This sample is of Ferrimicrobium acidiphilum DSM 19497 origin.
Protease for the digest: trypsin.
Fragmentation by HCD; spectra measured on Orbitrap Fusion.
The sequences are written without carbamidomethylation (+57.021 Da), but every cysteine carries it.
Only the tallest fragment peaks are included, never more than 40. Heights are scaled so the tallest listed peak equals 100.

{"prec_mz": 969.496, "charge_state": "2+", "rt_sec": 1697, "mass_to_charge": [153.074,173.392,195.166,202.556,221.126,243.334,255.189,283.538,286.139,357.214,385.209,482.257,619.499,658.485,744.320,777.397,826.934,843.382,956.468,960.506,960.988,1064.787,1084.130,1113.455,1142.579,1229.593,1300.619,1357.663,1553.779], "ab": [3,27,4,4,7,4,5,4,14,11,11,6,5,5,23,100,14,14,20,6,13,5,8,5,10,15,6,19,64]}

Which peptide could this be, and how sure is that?
VGEVPVGASSVLVGCSAGHR - 0.99

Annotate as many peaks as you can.
744.320: y7
843.382: y8
956.468: y9
1142.579: y11
1229.593: y12
1300.619: y13
1357.663: y14
1553.779: y16
777.397: y16^2
826.934: y17^2
286.139: b3
385.209: b4
482.257: b5
357.214: a4
960.506: prec-H2O^2
960.988: prec-NH3^2

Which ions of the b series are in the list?
b3, b4 and b5.

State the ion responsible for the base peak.
Peak at m/z 777.397, assigned y16^2: the last 16 residues (PVGASSVLVGCSAGHR), charge 2+.

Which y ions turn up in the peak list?
y7, y8, y9, y11, y12, y13, y14, y16 and y17.